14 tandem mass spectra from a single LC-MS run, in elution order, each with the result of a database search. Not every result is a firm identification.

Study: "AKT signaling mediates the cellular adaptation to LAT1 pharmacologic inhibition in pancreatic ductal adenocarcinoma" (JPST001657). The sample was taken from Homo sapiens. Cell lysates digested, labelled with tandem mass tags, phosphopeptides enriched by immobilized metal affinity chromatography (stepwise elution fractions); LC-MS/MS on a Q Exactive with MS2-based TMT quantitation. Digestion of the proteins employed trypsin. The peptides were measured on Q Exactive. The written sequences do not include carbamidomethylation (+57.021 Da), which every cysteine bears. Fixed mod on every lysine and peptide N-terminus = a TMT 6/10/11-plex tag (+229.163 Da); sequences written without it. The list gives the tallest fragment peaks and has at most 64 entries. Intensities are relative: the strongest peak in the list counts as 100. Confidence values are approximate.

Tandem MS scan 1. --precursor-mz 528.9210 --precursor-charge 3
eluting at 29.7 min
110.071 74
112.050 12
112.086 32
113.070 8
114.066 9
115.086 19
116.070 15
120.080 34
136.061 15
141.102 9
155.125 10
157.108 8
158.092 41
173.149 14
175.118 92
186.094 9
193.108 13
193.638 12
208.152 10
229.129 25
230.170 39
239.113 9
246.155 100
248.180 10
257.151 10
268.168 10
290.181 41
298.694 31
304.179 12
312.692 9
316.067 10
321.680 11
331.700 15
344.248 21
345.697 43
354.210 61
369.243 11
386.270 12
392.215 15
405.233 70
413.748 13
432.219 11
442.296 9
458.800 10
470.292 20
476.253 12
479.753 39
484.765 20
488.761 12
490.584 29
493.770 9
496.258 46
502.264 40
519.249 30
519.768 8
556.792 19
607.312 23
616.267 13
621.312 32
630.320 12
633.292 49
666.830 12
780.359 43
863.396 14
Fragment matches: 175.118 is y1 | 246.155 is y2 | 432.219 is y4 | 519.249 is y5 | 633.292 is y6 | 780.359 is y7 | 386.270 is b1 | 193.638 is b1++ | 312.692 is b3++ | 157.108 is y1-H2O | 158.092 is y1-NH3 | 229.129 is y2-NH3 | 616.267 is y6-NH3 | 863.396 is y8-H3PO4 | 470.292 is b2-NH3 | 304.179 is b3-NH3++ | 354.210 is b4-H3PO4++ | 484.765 is b6-H3PO4++ | 556.792 is b8-H3PO4++ | 621.312 is b9-H3PO4++ | 496.258 is precursor-H3PO4+++ | 239.113 is internal TH | 110.071 is Imm-H | 112.086 is Imm-R-NH3 | 120.080 is Imm-F | 230.170 is intact tag
Rank 1: RTHT(+79.97)FNSGEAR
Probability correct: 0.99
Competing matches: none in contention

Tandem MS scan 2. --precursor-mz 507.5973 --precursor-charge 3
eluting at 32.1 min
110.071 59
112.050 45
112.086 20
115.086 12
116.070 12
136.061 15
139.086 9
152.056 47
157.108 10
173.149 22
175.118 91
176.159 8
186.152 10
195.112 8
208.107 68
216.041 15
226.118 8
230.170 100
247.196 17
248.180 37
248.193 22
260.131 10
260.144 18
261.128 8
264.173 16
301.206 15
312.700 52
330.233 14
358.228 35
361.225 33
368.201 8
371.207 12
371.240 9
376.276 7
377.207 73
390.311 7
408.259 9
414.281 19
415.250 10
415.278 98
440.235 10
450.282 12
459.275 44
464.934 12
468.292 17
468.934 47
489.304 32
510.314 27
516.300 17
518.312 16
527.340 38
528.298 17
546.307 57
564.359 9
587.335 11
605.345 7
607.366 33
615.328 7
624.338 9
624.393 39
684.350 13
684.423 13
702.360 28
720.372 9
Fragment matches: 175.118 is y1 | 527.340 is y4 | 264.173 is y4++ | 624.393 is y5 | 312.700 is y5++ | 361.225 is y6++ | 358.228 is b1 | 459.275 is b2 | 546.307 is b3 | 157.108 is y1-H2O | 510.314 is y4-NH3 | 607.366 is y5-NH3 | 528.298 is b3-H2O | 615.328 is b4-H2O | 702.360 is b5-H3PO4 | 330.233 is a1 | 518.312 is a3 | 450.282 is internal PPVR | 112.086 is Imm-R-NH3 | 230.170 is intact tag
Rank 1: QTSSS(+79.97)PPPVRR
Probability correct: 0.80
Competing matches: QTSS(+79.97)SPPPVRR (0.20)

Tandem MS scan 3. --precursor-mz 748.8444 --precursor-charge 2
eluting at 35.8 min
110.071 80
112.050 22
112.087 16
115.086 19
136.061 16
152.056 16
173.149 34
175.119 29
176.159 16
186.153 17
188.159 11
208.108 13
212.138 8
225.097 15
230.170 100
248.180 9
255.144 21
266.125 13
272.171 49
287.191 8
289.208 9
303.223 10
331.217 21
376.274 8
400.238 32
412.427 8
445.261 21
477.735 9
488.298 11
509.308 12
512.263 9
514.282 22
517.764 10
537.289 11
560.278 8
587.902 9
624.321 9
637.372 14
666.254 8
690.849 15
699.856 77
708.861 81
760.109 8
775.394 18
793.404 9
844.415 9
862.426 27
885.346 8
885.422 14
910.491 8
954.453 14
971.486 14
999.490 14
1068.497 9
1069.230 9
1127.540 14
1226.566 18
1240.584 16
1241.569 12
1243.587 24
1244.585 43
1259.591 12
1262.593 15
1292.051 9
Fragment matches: 175.119 is y1 | 272.171 is y2 | 537.289 is y4 | 624.321 is y5 | 331.217 is b1 | 445.261 is b2 | 255.144 is y2-NH3 | 954.453 is y8-H3PO4 | 477.735 is y8-H3PO4++ | 1068.497 is y9-H3PO4 | 514.282 is b3-H3PO4 | 775.394 is b5-H3PO4 | 862.426 is b6-H3PO4 | 999.490 is b7-H3PO4 | 1127.540 is b8-H3PO4 | 303.223 is a1 | 699.856 is precursor-H3PO4++ | 110.071 is Imm-H | 112.087 is Imm-R-NH3 | 230.170 is intact tag
Rank 1: TNS(+79.97)FNSHQPR
Probability correct: 0.98
Competing matches: none in contention

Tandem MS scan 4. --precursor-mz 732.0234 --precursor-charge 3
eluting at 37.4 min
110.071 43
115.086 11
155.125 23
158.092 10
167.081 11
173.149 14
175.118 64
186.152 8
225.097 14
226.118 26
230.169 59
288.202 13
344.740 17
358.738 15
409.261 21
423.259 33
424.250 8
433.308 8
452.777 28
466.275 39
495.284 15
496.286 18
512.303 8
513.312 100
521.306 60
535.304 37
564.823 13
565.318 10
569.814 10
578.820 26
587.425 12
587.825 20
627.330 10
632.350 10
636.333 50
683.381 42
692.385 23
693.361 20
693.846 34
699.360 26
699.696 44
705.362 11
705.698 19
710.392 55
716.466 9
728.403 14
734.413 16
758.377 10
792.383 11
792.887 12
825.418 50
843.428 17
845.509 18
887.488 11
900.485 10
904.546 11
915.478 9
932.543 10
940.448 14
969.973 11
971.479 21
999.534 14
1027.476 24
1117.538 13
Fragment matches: 175.118 is y1 | 288.202 is y2 | 513.312 is y4 | 728.403 is y6 | 843.428 is y7 | 587.425 is b1 | 716.466 is b2 | 358.738 is b2++ | 845.509 is b3 | 423.259 is b3++ | 932.543 is b4 | 535.304 is b5++ | 158.092 is y1-NH3 | 496.286 is y4-NH3 | 710.392 is y6-H2O | 825.418 is y7-H2O | 940.448 is y8-H2O | 1027.476 is y9-H3PO4 | 569.814 is b6-H3PO4++ | 627.330 is b7-H3PO4++ | 792.383 is b10-H3PO4++ | 904.546 is a4 | 699.360 is precursor-H3PO4+++ | 225.097 is internal SH | 226.118 is internal PQ | 110.071 is Imm-H | 230.169 is intact tag | 699.696 is precursor-H3PO4+++ M+1 | 792.887 is b10-H3PO4++ M+1
Rank 1: KEESHS(+79.97)N(+0.98)DQSPQIR
Probability correct: 0.90
Competing matches: none in contention

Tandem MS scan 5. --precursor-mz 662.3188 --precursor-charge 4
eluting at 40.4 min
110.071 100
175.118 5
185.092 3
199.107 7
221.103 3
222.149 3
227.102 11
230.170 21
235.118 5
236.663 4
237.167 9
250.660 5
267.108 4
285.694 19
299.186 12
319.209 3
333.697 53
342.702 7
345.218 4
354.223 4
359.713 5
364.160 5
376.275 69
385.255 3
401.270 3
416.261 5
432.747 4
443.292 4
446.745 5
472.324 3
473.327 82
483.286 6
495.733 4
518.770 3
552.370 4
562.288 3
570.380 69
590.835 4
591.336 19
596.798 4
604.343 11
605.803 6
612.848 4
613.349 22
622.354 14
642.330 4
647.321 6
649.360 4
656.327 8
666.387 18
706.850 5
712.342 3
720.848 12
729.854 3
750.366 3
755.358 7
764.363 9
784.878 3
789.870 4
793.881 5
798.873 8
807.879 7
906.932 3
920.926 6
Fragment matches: 376.275 is y1 | 473.327 is y2 | 237.167 is y2++ | 570.380 is y3 | 285.694 is y3++ | 354.223 is y4++ | 443.292 is b2 | 222.149 is b2++ | 250.660 is b3++ | 299.186 is b4++ | 764.363 is b5 | 495.733 is b7++ | 552.370 is y3-H2O | 483.286 is b3-NH3 | 666.387 is b5-H3PO4 | 333.697 is b5-H3PO4++ | 446.745 is b7-H3PO4++ | 518.770 is b9-H3PO4++ | 562.288 is b10-H3PO4++ | 605.803 is b11-H3PO4++ | 656.327 is b12-H3PO4++ | 720.848 is b13-H3PO4++ | 807.879 is b15-H3PO4++ | 920.926 is b17-H3PO4++ | 185.092 is internal SP | 199.107 is internal PE-CO | 227.102 is internal PE | 235.118 is internal HP | 267.108 is internal EH | 364.160 is internal PEH | 110.071 is Imm-H | 230.170 is intact tag
Rank 1: GRGPS(+79.97)PEGSSSTESSPEHPPK via the M+1 peak
Probability correct: 0.98
Competing matches: none in contention

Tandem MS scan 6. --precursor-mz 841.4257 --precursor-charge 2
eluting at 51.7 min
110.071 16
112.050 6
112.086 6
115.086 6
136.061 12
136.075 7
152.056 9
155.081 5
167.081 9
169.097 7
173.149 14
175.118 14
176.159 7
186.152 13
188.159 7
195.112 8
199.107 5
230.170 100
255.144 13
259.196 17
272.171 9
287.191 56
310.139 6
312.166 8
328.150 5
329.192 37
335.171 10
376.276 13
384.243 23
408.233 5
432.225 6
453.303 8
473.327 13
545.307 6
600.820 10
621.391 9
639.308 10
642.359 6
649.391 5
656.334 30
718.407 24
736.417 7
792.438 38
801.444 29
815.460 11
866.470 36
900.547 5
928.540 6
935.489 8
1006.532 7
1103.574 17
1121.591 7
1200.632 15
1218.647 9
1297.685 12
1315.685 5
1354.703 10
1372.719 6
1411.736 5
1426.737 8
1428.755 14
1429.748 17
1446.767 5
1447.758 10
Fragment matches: 175.118 is y1 | 272.171 is y2 | 329.192 is y3 | 656.334 is y6 | 866.470 is y8 | 287.191 is b1 | 384.243 is b2 | 649.391 is b5 | 255.144 is y2-NH3 | 312.166 is y3-NH3 | 639.308 is y6-NH3 | 935.489 is y9-H3PO4 | 1006.532 is y10-H3PO4 | 1103.574 is y11-H3PO4 | 1200.632 is y12-H3PO4 | 600.820 is y12-H3PO4++ | 1297.685 is y13-H3PO4 | 718.407 is b6-H3PO4 | 815.460 is b7-H3PO4 | 928.540 is b8-H3PO4 | 259.196 is a1 | 453.303 is a3 | 621.391 is a5 | 792.438 is precursor-H3PO4++ | 155.081 is internal GP | 169.097 is internal PA | 195.112 is internal PP | 199.107 is internal PT | 310.139 is internal PTE-H2O | 328.150 is internal PTE | 112.086 is Imm-R-NH3 | 230.170 is intact tag
Rank 1: GPPPAS(+79.97)PIPTEGPR
Probability correct: 0.99
Competing matches: none in contention

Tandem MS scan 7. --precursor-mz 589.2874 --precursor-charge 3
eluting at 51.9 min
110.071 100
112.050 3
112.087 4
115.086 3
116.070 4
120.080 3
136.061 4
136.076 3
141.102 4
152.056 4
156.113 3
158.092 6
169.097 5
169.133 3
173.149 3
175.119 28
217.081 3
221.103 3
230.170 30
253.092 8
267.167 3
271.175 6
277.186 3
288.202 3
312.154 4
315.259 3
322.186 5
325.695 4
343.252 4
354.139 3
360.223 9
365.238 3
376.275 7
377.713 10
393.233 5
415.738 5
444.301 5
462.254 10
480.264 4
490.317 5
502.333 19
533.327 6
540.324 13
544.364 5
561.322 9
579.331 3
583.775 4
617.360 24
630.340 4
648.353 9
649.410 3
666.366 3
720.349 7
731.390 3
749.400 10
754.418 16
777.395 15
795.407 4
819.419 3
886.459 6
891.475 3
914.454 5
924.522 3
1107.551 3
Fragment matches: 175.119 is y1 | 288.202 is y2 | 502.333 is y4 | 617.360 is y5 | 754.418 is y6 | 377.713 is y6++ | 891.475 is y7 | 393.233 is b1 | 480.264 is b2 | 579.331 is b3 | 158.092 is y1-NH3 | 271.175 is y2-NH3 | 462.254 is b2-H2O | 561.322 is b3-H2O | 648.353 is b4-H3PO4 | 777.395 is b5-H3PO4 | 914.454 is b6-H3PO4 | 583.775 is b8-H3PO4++ | 365.238 is a1 | 217.081 is internal DT | 253.092 is internal HD | 354.139 is internal HDT | 110.071 is Imm-H | 112.087 is Imm-R-NH3 | 136.076 is Imm-Y | 230.170 is intact tag
Rank 1: YSVS(+79.97)EHHDTILR
Probability correct: 0.75
Competing matches: YS(+79.97)VSEHHDTILR (0.25)

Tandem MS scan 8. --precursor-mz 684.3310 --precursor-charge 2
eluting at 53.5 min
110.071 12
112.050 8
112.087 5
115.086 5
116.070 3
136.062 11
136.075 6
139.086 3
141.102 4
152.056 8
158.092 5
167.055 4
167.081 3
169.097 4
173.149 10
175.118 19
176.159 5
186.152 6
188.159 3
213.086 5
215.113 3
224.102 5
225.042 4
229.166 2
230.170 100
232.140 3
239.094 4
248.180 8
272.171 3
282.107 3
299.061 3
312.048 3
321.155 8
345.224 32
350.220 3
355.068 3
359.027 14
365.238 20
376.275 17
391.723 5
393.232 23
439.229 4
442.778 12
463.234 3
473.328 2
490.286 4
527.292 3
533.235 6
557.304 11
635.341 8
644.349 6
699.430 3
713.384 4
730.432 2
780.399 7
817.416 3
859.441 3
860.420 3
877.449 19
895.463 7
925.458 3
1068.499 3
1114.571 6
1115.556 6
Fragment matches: 175.118 is y1 | 232.140 is y2 | 345.224 is y3 | 557.304 is y5 | 393.232 is b1 | 490.286 is b2 | 158.092 is y1-NH3 | 215.113 is y2-NH3 | 780.399 is y8-H3PO4 | 877.449 is y9-H3PO4 | 439.229 is y9-H3PO4++ | 713.384 is b5-H3PO4 | 925.458 is b7-H3PO4 | 365.238 is a1 | 635.341 is precursor-H3PO4++ | 112.087 is Imm-R-NH3 | 136.075 is Imm-Y | 230.170 is intact tag
Rank 1: YPPGS(+79.97)PDLGR
Probability correct: 0.99
Competing matches: none in contention

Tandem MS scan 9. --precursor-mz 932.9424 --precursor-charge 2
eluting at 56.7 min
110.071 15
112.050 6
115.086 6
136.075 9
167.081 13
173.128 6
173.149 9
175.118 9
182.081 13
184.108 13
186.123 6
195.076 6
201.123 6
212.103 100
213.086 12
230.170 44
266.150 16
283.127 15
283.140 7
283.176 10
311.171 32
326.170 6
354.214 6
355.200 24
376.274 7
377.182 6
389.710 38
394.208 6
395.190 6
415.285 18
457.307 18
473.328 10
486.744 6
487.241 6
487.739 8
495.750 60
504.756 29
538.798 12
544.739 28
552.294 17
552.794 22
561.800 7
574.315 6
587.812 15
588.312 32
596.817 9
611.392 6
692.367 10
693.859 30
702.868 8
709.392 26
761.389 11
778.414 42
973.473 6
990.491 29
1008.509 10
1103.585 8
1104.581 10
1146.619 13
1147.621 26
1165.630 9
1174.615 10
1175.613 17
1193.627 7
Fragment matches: 182.081 is y1 | 283.127 is y2 | 457.307 is b2 | 709.392 is b4 | 544.739 is b7++ | 692.367 is b4-NH3 | 778.414 is b5-H3PO4 | 990.491 is b7-H3PO4 | 495.750 is b7-H3PO4++ | 1103.585 is b8-H3PO4 | 552.294 is b8-H3PO4++ | 1174.615 is b9-H3PO4 | 587.812 is b9-H3PO4++ | 283.140 is internal APN | 311.171 is internal PNV | 326.170 is internal PDL | 110.071 is Imm-H | 136.075 is Imm-Y | 230.170 is intact tag | 552.794 is b8-H3PO4++ M+1 | 1104.581 is b8-H3PO4 M+1
Rank 1: ARHDS(+79.97)PDLAPNVTY
Probability correct: 0.99
Competing matches: none in contention

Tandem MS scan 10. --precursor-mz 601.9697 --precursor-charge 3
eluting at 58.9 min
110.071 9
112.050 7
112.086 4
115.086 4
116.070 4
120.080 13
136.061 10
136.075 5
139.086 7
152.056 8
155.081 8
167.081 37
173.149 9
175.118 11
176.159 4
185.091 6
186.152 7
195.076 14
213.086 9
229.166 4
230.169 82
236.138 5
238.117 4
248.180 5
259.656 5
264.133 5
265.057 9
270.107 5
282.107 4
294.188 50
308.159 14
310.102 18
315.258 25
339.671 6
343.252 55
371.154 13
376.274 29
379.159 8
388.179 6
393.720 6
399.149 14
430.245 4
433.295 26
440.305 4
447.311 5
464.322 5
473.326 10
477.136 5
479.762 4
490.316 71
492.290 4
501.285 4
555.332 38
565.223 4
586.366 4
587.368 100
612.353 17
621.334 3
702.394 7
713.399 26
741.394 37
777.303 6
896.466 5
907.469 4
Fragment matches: 376.274 is y1 | 433.295 is y2 | 490.316 is y3 | 587.368 is y4 | 294.188 is y4++ | 702.394 is y5 | 343.252 is b1 | 440.305 is b2 | 555.332 is b3 | 612.353 is b4 | 741.394 is b5 | 907.469 is b7-H3PO4 | 315.258 is a1 | 713.399 is a5 | 155.081 is internal PG | 185.091 is internal PN(+0.98)-CO | 213.086 is internal PN(+0.98) | 265.057 is internal PS(+79.97) | 270.107 is internal PN(+0.98)G | 399.149 is internal PN(+0.98)GE | 477.136 is internal PS(+79.97)PD | 230.169 is intact tag
Rank 1: LPN(+0.98)GEPS(+79.97)PDPGGK
Probability correct: 0.90
Competing matches: none in contention

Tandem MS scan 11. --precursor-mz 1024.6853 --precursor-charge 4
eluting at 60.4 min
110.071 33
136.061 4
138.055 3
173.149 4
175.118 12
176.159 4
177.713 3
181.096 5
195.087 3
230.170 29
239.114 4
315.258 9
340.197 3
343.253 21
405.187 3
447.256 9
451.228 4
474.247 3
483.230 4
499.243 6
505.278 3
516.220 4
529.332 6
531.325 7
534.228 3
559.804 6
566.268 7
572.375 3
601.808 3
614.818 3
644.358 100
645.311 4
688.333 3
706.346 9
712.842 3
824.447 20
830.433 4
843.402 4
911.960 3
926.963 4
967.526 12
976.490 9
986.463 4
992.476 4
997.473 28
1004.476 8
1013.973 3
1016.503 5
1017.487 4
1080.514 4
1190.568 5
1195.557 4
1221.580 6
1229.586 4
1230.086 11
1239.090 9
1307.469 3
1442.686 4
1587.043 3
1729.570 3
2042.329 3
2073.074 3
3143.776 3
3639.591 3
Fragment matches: 175.118 is y1 | 706.346 is y8 | 843.402 is y9 | 997.473 is y11 | 499.243 is y11++ | 343.253 is b1 | 529.332 is b2 | 644.358 is b3 | 688.333 is y8-H2O | 1080.514 is y12-H3PO4 | 1442.686 is y16-H3PO4 | 824.447 is b5-H3PO4 | 315.258 is a1 | 195.087 is internal GH | 483.230 is internal PGRGD | 110.071 is Imm-H | 230.170 is intact tag
Rank 1: IWDPT(+79.97)PSHT(+79.97)PAGAATPGRGDT(+79.97)PGHAT(+79.97)PGHGGATSSAR
Probability correct: 0.20
Competing matches: IWDPT(+79.97)PSHTPAGAAT(+79.97)PGRGDT(+79.97)PGHAT(+79.97)PGHGGATSSAR (0.20); IWDPT(+79.97)PSHT(+79.97)PAGAAT(+79.97)PGRGDTPGHAT(+79.97)PGHGGATSSAR (0.15); IWDPT(+79.97)PS(+79.97)HTPAGAATPGRGDT(+79.97)PGHAT(+79.97)PGHGGATSSAR (0.10); something else (0.35)

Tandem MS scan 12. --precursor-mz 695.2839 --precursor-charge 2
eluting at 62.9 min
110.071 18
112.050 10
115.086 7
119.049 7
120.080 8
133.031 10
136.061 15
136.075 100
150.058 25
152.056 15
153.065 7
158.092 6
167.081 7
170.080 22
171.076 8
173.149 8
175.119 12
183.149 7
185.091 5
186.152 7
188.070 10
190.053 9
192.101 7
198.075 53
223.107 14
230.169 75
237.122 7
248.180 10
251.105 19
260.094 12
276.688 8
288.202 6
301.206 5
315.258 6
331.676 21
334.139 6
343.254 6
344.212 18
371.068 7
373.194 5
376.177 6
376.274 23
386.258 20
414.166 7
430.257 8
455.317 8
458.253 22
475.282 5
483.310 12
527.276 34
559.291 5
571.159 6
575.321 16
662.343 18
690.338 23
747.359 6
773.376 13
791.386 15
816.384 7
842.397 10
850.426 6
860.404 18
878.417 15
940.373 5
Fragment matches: 150.058 is y1 | 251.105 is y2 | 414.166 is y3 | 344.212 is b1 | 458.253 is b2 | 527.276 is b3-H3PO4 | 690.338 is b4-H3PO4 | 791.386 is b5-H3PO4 | 878.417 is b6-H3PO4 | 430.257 is a2 | 136.075 is Imm-Y | 230.169 is intact tag
Rank 1: NNS(+79.97)YTSYTM
Probability correct: 0.90
Competing matches: none in contention

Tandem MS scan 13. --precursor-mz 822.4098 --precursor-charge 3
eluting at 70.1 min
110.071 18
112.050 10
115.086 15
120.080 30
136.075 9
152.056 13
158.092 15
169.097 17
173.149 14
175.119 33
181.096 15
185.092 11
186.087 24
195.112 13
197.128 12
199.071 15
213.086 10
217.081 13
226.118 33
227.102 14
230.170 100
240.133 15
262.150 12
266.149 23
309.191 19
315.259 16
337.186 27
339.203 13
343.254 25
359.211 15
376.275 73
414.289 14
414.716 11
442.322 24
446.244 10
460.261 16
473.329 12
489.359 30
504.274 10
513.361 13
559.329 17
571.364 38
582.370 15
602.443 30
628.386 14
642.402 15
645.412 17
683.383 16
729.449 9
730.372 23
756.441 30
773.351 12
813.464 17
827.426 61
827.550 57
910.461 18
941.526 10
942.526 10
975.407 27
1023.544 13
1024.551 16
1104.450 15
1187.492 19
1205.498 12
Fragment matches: 175.119 is y1 | 262.150 is y2 | 504.274 is y4 | 730.372 is y6 | 827.426 is y7 | 343.254 is b1 | 442.322 is b2 | 571.364 is b3 | 628.386 is b4 | 756.441 is b5 | 813.464 is b6 | 941.526 is b7 | 158.092 is y1-NH3 | 910.461 is y8-H3PO4 | 1023.544 is y9-H3PO4 | 315.259 is a1 | 230.170 is intact tag | 942.526 is b7 M+1 | 1024.551 is y9-H3PO4 M+1
Rank 1: IVEGQGQSSEVIT(+79.97)PPEEISR via the M+1 peak
Probability correct: 0.98
Competing matches: none in contention

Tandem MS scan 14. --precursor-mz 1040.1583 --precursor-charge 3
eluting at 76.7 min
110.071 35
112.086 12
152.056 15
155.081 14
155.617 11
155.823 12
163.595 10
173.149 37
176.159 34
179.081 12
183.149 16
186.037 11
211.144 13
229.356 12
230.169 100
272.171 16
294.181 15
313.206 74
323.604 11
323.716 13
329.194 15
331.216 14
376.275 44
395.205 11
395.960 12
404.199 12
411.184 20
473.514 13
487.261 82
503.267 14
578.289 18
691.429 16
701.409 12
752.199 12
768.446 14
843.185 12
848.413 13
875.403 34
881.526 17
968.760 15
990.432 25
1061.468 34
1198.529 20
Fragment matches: 272.171 is y2 | 329.194 is y3 | 487.261 is y5 | 875.403 is y8 | 990.432 is y9 | 1061.468 is y10 | 1198.529 is y11 | 411.184 is b1 | 768.446 is b6-H3PO4 | 848.413 is b6-H2O | 881.526 is b7-H3PO4 | 110.071 is Imm-H | 112.086 is Imm-R-NH3 | 230.169 is intact tag
Rank 1: T(+79.97)PSASILEEPLTEQNHADCLDSAGPR via the M+1 peak
Probability correct: 0.70
Competing matches: TPS(+79.97)ASILEEPLTEQNHADCLDSAGPR via the M+1 peak (0.10); T(+79.97)PSASILEEPLTEQN(+0.98)HADCLDSAGPR (0.10); something else (0.10)